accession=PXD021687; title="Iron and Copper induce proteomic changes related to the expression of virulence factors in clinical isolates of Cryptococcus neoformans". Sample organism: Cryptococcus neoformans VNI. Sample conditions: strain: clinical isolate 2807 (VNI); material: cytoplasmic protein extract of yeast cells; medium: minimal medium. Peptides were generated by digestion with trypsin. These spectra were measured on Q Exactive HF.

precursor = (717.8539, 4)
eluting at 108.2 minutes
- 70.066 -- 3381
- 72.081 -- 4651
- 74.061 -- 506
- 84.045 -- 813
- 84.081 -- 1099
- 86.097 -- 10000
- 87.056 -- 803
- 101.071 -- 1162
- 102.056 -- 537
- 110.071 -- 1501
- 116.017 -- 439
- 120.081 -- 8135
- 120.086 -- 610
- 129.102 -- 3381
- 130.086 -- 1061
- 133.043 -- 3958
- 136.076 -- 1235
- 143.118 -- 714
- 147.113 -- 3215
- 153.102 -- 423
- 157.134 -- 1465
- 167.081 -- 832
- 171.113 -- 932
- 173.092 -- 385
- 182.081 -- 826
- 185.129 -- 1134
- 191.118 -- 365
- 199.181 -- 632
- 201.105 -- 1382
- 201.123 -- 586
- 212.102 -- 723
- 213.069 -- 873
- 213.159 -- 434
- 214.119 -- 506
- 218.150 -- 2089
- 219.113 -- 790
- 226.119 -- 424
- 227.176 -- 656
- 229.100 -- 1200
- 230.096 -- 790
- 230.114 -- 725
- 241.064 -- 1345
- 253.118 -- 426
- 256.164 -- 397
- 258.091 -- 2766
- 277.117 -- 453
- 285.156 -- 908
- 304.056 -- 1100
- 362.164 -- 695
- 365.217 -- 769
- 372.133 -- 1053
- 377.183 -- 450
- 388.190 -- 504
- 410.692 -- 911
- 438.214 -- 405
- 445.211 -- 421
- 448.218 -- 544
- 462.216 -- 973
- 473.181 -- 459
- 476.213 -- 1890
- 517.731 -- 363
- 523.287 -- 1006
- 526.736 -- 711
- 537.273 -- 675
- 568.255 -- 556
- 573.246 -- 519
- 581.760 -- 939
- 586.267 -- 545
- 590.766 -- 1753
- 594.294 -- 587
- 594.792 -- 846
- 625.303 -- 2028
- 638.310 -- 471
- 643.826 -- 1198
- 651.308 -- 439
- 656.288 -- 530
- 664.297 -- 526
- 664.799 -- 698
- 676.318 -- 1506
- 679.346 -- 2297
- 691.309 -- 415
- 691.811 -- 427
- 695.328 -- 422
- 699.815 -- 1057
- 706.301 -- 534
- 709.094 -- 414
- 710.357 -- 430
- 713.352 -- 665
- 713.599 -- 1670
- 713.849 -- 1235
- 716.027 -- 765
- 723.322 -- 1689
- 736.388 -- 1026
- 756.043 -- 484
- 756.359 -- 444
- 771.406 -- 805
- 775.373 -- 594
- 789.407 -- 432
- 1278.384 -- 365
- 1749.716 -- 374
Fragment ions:
m/z 147.11: y1
m/z 74.06: y1^2+
m/z 218.15: y2
m/z 365.22: y3
m/z 523.29: y5
m/z 638.31: y6
m/z 775.37: y7
m/z 388.19: y7^2+
m/z 445.21: y8^2+
m/z 537.27: y10^2+
m/z 594.29: y11^2+
m/z 643.83: y12^2+
m/z 679.35: y13^2+
m/z 771.41: y15^2+
m/z 716.03: y20^3+
m/z 258.09: b2
m/z 372.13: b3
m/z 473.18: b4
m/z 586.27: b5
m/z 723.32: b6
m/z 362.16: b6^2+
m/z 410.69: b7^2+
m/z 476.21: b8^2+
m/z 526.74: b9^2+
m/z 590.77: b10^2+
m/z 664.30: b11^2+
m/z 699.82: b12^2+
m/z 756.36: b13^2+
m/z 129.10: y1-H2O
m/z 130.09: y1-NH3
m/z 201.12: y2-NH3
m/z 568.26: b5-H2O
m/z 706.30: b6-NH3
m/z 517.73: b9-H2O^2+
m/z 581.76: b10-H2O^2+
m/z 691.31: b12-NH3^2+
m/z 133.04: a1
m/z 230.10: a2
m/z 695.33: a6
m/z 713.35: precursor-H2O^4+
m/z 713.60: precursor-NH3^4+
m/z 143.12: AV-CO internal
m/z 157.13: AI-CO internal
m/z 171.11: AV internal
m/z 185.13: AI internal
m/z 191.12: FA-CO internal
m/z 201.11: PM-CO internal
m/z 212.10: PN internal
m/z 214.12: VN internal
m/z 219.11: FA internal
m/z 229.10: PM internal
m/z 230.11: TQ internal
m/z 256.16: AIA internal
m/z 285.16: AVN internal
m/z 377.18: TQF internal
m/z 448.22: TQFA internal
m/z 70.07: P immonium
m/z 72.08: V immonium
m/z 84.05: Q-NH3 immonium
m/z 84.08: K-NH3 immonium
m/z 86.10: L/I immonium
m/z 87.06: N immonium
m/z 101.07: Q immonium
m/z 110.07: H immonium
m/z 120.08: F immonium
m/z 594.79: y11^2+ M+1
m/z 664.80: b11^2+ M+1
m/z 691.81: b12-NH3^2+ M+1
m/z 713.85: precursor-NH3^4+ M+1
Putative peptide: C(+57.02)PNTLHPMTQFAIAVNALNHDSAFAK
Reliability: very high, 99%
Modifications: carbamidomethylation on C1
Formula: C126H194N36O37S2
Calculated monoisotopic mass: 2867.3847 Da
Precursor error: +0.6 ppm
Protein's organism: Cryptococcus neoformans
Measured neutral mass: 2867.386 Da
Order taken from the database: C1-P2, A17-L18, S22-A23